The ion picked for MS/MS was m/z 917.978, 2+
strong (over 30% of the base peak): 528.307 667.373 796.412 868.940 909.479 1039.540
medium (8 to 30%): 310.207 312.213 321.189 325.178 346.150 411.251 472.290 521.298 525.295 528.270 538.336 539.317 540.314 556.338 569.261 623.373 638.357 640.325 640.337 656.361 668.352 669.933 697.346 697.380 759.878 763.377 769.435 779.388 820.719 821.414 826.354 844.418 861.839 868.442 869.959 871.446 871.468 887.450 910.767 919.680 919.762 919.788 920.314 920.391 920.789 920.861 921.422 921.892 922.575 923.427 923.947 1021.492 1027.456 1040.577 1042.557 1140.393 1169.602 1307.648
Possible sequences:
  VPLTQQEPASQQGPGLGK (good, 90%)
Modified residues: none; Elemental formula: C79H131N23O27; Monoisotopic mass: 1833.9585 Da; Matched intensity: 49%; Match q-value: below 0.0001; Precursor neutral mass: 1833.941 Da
Identified fragments: {"b3": 310.207, "b4": 411.251, "b5-H2O": 521.298, "y6": 528.307, "b5": 539.317, "internal-PASQQG": 569.261, "y7": 656.361, "b6": 667.373, "internal-PLTQQE": 697.346, "y15++": 763.377, "b7-NH3": 779.388, "b7": 796.412, "y17++": 868.442, "y9": 871.468, "precursor-NH3++": 909.479, "y11": 1039.540, "b12": 1307.648}

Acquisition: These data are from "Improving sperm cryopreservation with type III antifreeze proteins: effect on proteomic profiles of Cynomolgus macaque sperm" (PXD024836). Recorded for this sample: organism: Macaca fascicularis; material: sperm. Digestion enzyme: trypsin. Note that the instrument was timsTOF Pro.